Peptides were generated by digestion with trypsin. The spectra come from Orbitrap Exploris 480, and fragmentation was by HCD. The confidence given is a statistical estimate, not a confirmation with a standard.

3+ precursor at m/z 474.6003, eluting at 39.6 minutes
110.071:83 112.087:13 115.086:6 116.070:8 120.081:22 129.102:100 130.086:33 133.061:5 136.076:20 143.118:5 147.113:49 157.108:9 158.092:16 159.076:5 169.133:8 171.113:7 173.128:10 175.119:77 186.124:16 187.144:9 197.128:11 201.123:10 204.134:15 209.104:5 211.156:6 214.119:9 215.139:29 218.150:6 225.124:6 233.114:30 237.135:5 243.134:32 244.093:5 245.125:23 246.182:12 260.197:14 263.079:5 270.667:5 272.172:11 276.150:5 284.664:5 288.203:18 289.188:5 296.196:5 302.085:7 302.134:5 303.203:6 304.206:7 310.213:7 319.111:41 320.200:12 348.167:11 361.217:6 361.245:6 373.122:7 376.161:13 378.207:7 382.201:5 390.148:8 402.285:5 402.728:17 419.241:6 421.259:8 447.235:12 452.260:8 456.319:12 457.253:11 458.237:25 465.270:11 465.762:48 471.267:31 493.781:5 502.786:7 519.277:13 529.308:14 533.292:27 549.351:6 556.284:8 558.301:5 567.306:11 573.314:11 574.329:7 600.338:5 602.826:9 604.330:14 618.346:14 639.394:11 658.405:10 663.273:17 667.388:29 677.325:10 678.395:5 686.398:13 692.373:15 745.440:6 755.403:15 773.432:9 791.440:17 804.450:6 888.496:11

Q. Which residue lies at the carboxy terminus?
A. Lysine, symbol K.

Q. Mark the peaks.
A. 147.113 -> y1, 218.150 -> y2, 289.188 -> y3, 519.277 -> y5, 618.346 -> y6, 755.403 -> y7, 378.207 -> y7^2, 533.292 -> y10^2, 201.123 -> b2, 471.267 -> b4, 284.664 -> b5^2, 667.388 -> b6, 804.450 -> b7, 402.728 -> b7^2, 452.260 -> b8^2, 502.786 -> b9^2, 567.306 -> b10^2, 602.826 -> b11^2, 129.102 -> y1-H2O, 130.086 -> y1-NH3, 600.338 -> y6-H2O, 276.150 -> b5-NH3^2, 493.781 -> b9-H2O^2, 558.301 -> b10-H2O^2, 173.128 -> a2, 639.394 -> a6, 302.134 -> int TEA, 110.071 -> immonium H, 112.087 -> immonium R-NH3

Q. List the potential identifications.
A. SIRNPVHVTEAAK
Posterior probability: 0.99

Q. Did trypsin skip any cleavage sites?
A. 1; cleavage was missed after R3.

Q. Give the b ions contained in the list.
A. b2, b4, b5, b6, b7, b8, b9, b10 and b11.

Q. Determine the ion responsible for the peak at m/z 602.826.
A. m/z 602.826 corresponds to b11^2, i.e. the first 11 residues (SIRNPVHVTEA), charge 2+.